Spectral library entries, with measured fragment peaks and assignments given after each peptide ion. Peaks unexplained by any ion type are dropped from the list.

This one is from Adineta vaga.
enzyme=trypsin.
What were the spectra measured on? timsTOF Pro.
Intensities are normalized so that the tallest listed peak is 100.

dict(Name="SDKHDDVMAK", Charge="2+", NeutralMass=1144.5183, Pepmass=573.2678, masses=np.array([218.150,313.149,349.191,368.123,408.190,450.211,467.189,468.222,472.239,563.286,564.266,583.249,678.315,698.271,769.354,779.335,797.350,798.343,815.370,928.384,999.418]), heights=np.array([15,8,10,11,8,20,8,8,40,12,20,14,47,34,17,11,49,12,100,26,17]), annotation=["y2","b3-H2O","y3","int HDD","y7++","b4-H2O","int HDDV","b4","y8++","y5","precursor-H2O++","b5","y6","b6","a7","b7-H2O","b7","y7-NH3","y7","b8","b9"])
Estimated probability: 99%

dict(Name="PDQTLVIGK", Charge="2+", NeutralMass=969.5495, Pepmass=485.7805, masses=np.array([314.210,317.220,341.148,416.289,424.189,442.200,442.267,527.283,529.372,537.266,538.250,555.278,626.353,630.414,636.333,654.348,741.447,758.480,856.474,873.506]), heights=np.array([7,45,37,38,8,34,11,33,26,44,8,50,19,40,18,48,8,51,12,100]), annotation=["int TLV","y3","b3","y4","b4-H2O","b4","int QTLV","a5","y5","b5-H2O","b5-NH3","b5","a6","y6","b6-H2O","b6","y7-NH3","y7","y8-NH3","y8"])
Estimated probability: 99%